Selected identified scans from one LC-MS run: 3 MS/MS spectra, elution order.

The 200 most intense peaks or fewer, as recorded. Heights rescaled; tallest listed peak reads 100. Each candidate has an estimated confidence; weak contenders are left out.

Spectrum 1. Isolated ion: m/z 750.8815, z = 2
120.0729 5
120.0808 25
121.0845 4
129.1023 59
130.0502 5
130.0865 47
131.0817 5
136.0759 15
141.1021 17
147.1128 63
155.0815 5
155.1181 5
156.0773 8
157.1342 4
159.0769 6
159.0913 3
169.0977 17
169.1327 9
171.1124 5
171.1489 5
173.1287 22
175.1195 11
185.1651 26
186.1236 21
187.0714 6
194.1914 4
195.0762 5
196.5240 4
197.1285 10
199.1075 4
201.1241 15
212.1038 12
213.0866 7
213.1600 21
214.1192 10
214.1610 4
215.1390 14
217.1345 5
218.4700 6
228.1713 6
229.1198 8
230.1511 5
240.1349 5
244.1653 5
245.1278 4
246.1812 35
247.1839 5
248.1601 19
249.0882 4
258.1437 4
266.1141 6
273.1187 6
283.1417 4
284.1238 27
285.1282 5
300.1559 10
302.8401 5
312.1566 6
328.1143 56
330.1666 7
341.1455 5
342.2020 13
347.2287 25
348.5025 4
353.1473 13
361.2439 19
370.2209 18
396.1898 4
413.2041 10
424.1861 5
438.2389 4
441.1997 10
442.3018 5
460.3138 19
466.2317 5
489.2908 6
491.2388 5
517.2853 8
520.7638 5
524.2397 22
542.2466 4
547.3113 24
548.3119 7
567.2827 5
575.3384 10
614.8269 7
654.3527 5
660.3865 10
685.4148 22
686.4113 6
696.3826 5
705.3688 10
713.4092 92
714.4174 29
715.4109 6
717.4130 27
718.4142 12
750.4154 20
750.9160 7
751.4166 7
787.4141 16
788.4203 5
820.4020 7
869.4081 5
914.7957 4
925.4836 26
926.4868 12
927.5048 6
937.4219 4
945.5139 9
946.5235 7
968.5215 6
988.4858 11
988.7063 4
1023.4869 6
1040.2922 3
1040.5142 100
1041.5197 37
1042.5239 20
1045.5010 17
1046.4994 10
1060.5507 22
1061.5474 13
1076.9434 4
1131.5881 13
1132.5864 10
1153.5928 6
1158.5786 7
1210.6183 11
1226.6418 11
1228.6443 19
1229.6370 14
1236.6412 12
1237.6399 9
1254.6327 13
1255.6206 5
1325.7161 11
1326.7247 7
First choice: ASNPADS(+27.99)LGLGELTK
Probability: 90%
Other candidates: none found
Explained intensity: 27%
Fragment annotation:
  147.1128 y1
  248.1601 y2
  361.2439 y3
  547.3113 y5
  660.3865 y6
  717.4130 y7
  1060.5507 y10
  1131.5881 y11
  1228.6443 y12
  614.8269 y12²⁺
  159.0769 b2
  273.1187 b3
  129.1023 y1-H2O
  130.0865 y1-NH3
  230.1511 y2-H2O
  927.5048 y9-H2O
  353.1473 b4-NH3
  424.1861 b5-NH3
  937.4219 b10-NH3
  131.0817 a2
  283.1417 int. NPA
  284.1238 int. PAD
  300.1559 int. LGE
  285.1282 int. PAD+i
  548.3119 y5+i
  718.4142 y7+i
  1061.5474 y10+i
  1132.5864 y11+i
  1229.6370 y12+i

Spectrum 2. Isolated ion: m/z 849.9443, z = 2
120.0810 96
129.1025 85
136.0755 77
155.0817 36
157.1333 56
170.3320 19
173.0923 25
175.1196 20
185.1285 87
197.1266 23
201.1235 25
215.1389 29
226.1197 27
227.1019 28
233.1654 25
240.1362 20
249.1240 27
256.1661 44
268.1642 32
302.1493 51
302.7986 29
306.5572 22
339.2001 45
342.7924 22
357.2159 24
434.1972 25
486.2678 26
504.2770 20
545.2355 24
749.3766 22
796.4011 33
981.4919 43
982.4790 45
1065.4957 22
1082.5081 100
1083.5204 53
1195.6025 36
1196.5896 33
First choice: ALATFITGQGSNYRVT
Probability: 90%
Other candidates: none found
Explained intensity: 65%
Fragment annotation:
  796.4011 y7
  981.4919 y9
  1082.5081 y10
  1195.6025 y11
  185.1285 b2
  256.1661 b3
  357.2159 b4
  504.2770 b5
  201.1235 y2-H2O
  1065.4957 y10-NH3
  749.3766 y14-NH3²⁺
  339.2001 b4-H2O
  486.2678 b5-H2O
  157.1333 a2
  155.0817 int. AT-H2O
  173.0923 int. AT
  197.1266 int. IT-H2O
  215.1389 int. IT
  249.1240 int. TF
  120.0810 immonium F
  136.0755 immonium Y
  1083.5204 y10+i

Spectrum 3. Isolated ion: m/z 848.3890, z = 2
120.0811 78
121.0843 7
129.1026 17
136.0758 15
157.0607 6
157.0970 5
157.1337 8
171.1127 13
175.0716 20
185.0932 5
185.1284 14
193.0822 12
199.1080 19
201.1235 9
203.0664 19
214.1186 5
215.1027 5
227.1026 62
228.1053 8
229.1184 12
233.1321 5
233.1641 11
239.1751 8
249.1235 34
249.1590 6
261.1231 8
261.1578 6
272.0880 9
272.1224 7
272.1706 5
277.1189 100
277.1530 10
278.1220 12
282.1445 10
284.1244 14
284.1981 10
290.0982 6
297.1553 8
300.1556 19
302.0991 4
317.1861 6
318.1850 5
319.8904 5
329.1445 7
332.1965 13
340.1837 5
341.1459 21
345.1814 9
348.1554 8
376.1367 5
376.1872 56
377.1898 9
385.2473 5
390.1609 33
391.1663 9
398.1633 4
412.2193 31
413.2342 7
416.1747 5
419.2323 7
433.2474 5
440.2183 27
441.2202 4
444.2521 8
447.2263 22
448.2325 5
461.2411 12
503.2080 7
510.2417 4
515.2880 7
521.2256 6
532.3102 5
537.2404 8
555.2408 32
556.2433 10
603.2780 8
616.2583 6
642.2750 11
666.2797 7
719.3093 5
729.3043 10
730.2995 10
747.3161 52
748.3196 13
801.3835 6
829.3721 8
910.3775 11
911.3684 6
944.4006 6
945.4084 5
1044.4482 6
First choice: FEVALPEYPEGGVDSS
Probability: 90%
Other candidates: none found
Explained intensity: 51%
Fragment annotation:
  193.0822 y2
  521.2256 y6
  747.3161 y8
  910.3775 y9
  277.1189 b2
  376.1872 b3
  447.2263 b4
  175.0716 y2-H2O
  290.0982 y3-H2O
  503.2080 y6-H2O
  729.3043 y8-H2O
  249.1235 a2
  419.2323 a4
  214.1186 int. GGV
  272.1224 int. GVD
  282.1445 int. EVA-H2O
  284.1244 int. PEG
  284.1981 int. VAL
  300.1556 int. EVA
  329.1445 int. GGVD
  341.1459 int. PEGG
  555.2408 int. PEGGVD
  616.2583 int. PEYPE
  120.0811 immonium F
  136.0758 immonium Y
  121.0843 immonium F+i
  278.1220 b2+i
  377.1898 b3+i
  448.2325 b4+i
  556.2433 int. PEGGVD+i
  748.3196 y8+i

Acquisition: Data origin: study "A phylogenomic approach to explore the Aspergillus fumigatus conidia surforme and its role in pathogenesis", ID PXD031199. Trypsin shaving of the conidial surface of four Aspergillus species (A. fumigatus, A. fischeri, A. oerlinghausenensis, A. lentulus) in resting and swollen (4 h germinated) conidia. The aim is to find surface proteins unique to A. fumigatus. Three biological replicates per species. Sample details: material: conidial surface peptides (trypsin shaving); medium: potato dextrose agar. Proteins were subjected to digestion with trypsin. Measurements were performed with Q Exactive HF as the instrument.